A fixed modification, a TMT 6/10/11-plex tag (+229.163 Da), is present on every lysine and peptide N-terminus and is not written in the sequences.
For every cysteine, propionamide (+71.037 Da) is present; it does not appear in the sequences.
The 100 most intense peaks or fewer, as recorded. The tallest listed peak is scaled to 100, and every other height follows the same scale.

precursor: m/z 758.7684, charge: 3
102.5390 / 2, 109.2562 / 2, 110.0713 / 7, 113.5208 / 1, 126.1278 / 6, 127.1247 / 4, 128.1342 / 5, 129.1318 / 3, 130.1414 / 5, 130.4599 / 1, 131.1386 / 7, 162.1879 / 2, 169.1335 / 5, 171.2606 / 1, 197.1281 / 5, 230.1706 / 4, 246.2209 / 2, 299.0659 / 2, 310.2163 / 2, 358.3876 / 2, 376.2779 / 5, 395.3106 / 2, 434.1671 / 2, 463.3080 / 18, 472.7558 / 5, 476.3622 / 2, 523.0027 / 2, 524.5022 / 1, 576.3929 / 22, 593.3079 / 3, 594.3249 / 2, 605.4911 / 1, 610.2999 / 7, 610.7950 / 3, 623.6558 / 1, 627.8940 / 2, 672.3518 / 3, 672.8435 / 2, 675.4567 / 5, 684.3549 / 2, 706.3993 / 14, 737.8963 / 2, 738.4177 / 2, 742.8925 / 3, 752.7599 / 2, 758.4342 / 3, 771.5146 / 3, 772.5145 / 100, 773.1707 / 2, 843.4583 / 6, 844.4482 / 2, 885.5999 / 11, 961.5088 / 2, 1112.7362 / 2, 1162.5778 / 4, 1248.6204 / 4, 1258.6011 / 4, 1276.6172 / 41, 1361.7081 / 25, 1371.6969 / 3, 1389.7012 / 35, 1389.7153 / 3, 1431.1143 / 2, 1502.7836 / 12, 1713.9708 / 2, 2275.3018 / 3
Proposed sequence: AEYLHTW(diox)GGLLPVISK
Probability: 0.90
Close rivals: none close
Modified residues: dioxidation on W7
Monoisotopic mass: 2273.2825 Da
Error: +0.4 ppm
From protein: Ectonucleotide pyrophosphatase/phosphodiesterase family member 1 (Enpp1, P06802)
Protein positions: 204-219
Protein's organism: Mus musculus
Precursor neutral mass: 2273.283 Da
Ions assigned: {"110.07": "immonium H", "126.13": "reporter", "127.12": "reporter", "128.13": "reporter", "129.13": "reporter", "130.14": "reporter", "131.14": "reporter", "169.13": "int. PV-CO", "197.13": "int. PV", "230.17": "intact tag", "376.28": "y_1", "434.17": "int. TW(diox)GG", "463.31": "y_2", "472.76": "b_6^2", "576.39": "y_3", "593.31": "b_3", "610.30": "b_8^2", "675.46": "y_4", "706.40": "b_4", "742.89": "b_11-H2O^2", "752.76": "p-H2O^3", "772.51": "y_5", "843.46": "b_5", "885.60": "y_6", "1112.74": "y_9", "1162.58": "b_7", "1248.62": "a_9", "1258.60": "b_9-H2O", "1276.62": "b_9", "1361.71": "a_10", "1371.70": "b_10-H2O", "1389.70": "b_10", "1502.78": "b_11"}

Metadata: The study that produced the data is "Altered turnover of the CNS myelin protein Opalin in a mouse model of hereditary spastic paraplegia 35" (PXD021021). The sample under study is from Mus musculus. The protease used was trypsin. These spectra were measured on LTQ Orbitrap Velos. Fragment m/z values are singly charged equivalents where a charge could be assigned, and as recorded otherwise.